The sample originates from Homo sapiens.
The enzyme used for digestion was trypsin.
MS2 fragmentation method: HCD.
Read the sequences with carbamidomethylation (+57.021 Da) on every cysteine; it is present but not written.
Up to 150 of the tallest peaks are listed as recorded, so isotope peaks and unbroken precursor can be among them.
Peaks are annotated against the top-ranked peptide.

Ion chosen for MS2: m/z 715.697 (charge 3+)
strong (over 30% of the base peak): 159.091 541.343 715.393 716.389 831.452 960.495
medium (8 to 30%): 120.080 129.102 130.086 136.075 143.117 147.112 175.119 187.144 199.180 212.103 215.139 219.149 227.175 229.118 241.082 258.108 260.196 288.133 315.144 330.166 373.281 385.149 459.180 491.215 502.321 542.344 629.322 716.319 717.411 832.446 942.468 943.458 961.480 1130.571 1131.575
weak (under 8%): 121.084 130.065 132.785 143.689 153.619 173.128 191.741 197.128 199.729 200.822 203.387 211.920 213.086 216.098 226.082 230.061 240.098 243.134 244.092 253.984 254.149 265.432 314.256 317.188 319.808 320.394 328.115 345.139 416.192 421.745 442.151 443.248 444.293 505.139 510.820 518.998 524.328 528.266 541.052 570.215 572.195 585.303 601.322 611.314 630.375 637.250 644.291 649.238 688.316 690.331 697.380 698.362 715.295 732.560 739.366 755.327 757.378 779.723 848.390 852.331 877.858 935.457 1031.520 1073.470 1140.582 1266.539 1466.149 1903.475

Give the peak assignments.
y1-H2O at 129.102, y1-NH3 at 130.086, y1 at 147.112, imm(W) at 159.091, y3++ at 187.144, a2 at 199.180, b2 at 227.175, y2 at 260.196, int(LDT) at 330.166, int(SQE) at 345.139, y3 at 373.281, int(TWQ) at 416.192, b4 at 443.248, int(ENSQ) at 459.180, y4 at 502.321, b5-H2O at 611.314, b5 at 629.322, y5 at 630.375, y6 at 717.411, b6-H2O at 739.366, b6 at 757.378, y7 at 831.452, y8-H2O at 942.468, y8-NH3 at 943.458, y8 at 960.495

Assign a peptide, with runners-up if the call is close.
ILDTWQEEGIENSQEILK - 0.99

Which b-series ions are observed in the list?
b2, b4, b5 and b6.

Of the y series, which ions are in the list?
y1, y2, y3, y4, y5, y6, y7 and y8.

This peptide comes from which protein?
Ninein (NIN, Q8N4C6), residues 310 to 327.